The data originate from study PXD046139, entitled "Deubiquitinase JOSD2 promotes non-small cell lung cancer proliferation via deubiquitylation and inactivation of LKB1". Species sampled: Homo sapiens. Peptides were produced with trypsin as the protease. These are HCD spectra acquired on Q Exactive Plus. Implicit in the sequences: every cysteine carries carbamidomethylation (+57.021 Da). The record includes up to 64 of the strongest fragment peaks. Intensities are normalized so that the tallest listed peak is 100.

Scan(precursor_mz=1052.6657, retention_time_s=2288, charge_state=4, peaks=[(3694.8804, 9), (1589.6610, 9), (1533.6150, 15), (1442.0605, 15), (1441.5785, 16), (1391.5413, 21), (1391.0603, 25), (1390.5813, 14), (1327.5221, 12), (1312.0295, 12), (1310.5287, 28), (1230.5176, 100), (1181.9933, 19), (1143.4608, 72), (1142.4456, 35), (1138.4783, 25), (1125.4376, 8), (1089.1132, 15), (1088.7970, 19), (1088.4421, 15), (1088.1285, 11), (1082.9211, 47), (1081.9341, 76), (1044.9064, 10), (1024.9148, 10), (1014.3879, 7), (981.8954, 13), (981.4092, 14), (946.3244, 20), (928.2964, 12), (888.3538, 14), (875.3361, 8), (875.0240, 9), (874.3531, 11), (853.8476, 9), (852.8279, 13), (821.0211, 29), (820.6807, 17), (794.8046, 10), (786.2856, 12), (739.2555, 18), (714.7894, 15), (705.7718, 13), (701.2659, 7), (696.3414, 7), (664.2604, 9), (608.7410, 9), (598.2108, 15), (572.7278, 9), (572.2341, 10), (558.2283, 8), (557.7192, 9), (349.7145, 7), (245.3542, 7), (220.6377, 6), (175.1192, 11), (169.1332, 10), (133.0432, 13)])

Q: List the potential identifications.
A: GCDQHTSCPVGQTCCPSLGGSWACCQLPHAVCCEDR (confident)

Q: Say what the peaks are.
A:
133.0432 → imm. C(cam)
175.1192 → y1
572.2341 → y9(2+)
598.2108 → b5
664.2604 → b12(2+)
705.7718 → b13-18(2+)
714.7894 → b13(2+)
739.2555 → y5
786.2856 → b7
794.8046 → b14(2+)
820.6807 → y21(3+)
821.0211 → y21(3+) M+1
852.8279 → y13(2+)
888.3538 → y14(2+)
928.2964 → b8-18
946.3244 → b8
981.4092 → y15(2+)
1014.3879 → b18-18(2+)
1024.9148 → y16(2+)
1044.9064 → y17-17(2+)
1081.9341 → y18(2+)
1088.1285 → y28(3+)
1125.4376 → y9-18
1138.4783 → y19(2+)
1142.4456 → b10
1143.4608 → y9
1181.9933 → y20(2+)
1230.5176 → y21(2+)
1310.5287 → y22(2+)
1327.5221 → b12
1533.6150 → y26(2+)

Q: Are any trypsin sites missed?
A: It has none.

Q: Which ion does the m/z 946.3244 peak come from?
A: Peak m/z 946.3244 -> b8: the first 8 residues (GCDQHTSC), charge 1+.

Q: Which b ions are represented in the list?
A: b5, b7, b8, b10, b12, b13 and b14.